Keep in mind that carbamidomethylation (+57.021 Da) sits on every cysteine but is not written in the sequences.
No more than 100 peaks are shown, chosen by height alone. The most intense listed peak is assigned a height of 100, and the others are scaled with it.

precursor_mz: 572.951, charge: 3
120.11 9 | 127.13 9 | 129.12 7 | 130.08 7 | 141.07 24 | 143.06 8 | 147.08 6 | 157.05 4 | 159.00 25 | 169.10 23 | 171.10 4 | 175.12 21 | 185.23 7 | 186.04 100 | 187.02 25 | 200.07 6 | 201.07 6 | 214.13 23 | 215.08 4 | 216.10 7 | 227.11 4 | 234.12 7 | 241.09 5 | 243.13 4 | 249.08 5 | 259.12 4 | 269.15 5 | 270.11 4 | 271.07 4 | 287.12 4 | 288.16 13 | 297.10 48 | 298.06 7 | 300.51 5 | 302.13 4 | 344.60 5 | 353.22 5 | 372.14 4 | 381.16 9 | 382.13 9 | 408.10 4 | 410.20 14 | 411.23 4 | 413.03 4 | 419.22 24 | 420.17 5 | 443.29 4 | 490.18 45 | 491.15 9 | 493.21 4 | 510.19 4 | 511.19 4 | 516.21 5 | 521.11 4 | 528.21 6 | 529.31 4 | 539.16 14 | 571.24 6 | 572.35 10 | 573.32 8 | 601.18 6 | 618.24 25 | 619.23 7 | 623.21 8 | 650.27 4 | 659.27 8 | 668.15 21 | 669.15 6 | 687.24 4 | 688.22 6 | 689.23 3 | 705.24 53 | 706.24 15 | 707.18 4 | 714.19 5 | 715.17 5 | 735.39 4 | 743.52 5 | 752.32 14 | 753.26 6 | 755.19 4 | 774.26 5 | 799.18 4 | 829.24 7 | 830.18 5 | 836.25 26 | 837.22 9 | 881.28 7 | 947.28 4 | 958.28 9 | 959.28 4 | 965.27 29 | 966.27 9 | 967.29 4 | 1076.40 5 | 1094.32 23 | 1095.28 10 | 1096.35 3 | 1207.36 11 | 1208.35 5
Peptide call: NVPAQLEEMSQAMIR (confident, 99%)
Modifications: none
Share of listed intensity explained: 50%
Species: Drosophila melanogaster
Precursor neutral mass: 1715.831 Da
Order not shown by the fragments: N1-V2, P3-A4
Annotated peaks:
mz,ion
157.05,y1-18
175.12,y1
186.04,a2
214.13,b2
288.16,y2
419.22,y3
420.17,y3 isotope
490.18,y4
491.15,y4 isotope
510.19,b5
618.24,y5
619.23,y5 isotope
623.21,b6
668.15,y11^2+
687.24,y6-18
705.24,y6
706.24,y6 isotope
752.32,b7 or y13^2+
836.25,y7
837.22,y7 isotope
881.28,b8
965.27,y8
966.27,y8 isotope
1094.32,y9
1095.28,y9 isotope
1207.36,y10
1208.35,y10 isotope

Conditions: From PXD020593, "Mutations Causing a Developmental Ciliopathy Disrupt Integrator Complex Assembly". Organisms in this study: Drosophila melanogaster and Homo sapiens. The sample: strain: S2. Enzyme used for proteolysis: trypsin. Run on Orbitrap Fusion. Low-resolution MS/MS; allow 0.5 m/z on fragment masses.